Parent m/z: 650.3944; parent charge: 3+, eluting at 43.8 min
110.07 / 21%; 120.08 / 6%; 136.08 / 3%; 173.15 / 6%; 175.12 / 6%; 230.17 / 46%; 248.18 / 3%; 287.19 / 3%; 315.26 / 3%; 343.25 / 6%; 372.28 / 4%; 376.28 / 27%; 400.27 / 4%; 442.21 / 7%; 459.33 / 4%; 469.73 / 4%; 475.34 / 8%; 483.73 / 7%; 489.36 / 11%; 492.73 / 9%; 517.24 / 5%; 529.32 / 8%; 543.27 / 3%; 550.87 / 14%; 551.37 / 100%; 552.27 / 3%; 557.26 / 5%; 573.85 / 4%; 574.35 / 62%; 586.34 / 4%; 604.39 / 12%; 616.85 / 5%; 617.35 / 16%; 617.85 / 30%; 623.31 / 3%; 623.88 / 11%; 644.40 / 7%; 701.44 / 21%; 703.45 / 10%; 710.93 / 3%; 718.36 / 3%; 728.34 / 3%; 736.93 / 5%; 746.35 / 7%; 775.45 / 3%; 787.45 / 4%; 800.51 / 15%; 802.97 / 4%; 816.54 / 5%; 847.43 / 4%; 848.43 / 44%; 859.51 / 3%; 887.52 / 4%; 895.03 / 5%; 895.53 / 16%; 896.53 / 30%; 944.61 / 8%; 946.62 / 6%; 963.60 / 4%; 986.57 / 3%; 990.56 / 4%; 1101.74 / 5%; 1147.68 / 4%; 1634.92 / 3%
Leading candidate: [+229.1629]-GIEGFDPSALK[+229.1629]K[+229.1629]
Estimated confidence: 98%
Competing matches: none found
PTMs: a TMT 6/10/11-plex tag on the N-terminus, a TMT 6/10/11-plex tag on K11 and a TMT 6/10/11-plex tag on K12
Elemental formula: C81[13C]12H152N17[15N]3O24
Precursor error: +0.6 ppm
Bond coverage: 7 of 11
Cleavage: one end was not made by the enzyme
Order not fixed by the main ion series: F5-D6, P7-S8, A9-K11
Peak assignments: y1 376.28, y4^2 459.33, y6 1101.74, y6^2 551.37, y9^2 710.93, y10^2 775.45, b1 287.19, b2 400.27, b3 529.32, b4 586.34, b6 848.43, b11^2 787.45, a2 372.28, precursor-H2O^3 644.40, immonium F 120.08, tag ion 230.17

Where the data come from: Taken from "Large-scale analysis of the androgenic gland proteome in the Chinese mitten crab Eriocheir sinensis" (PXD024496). Organism: Eriocheir sinensis. Proteins were digested with trypsin. The instrument in this experiment was Q Exactive HF; ions were fragmented by HCD.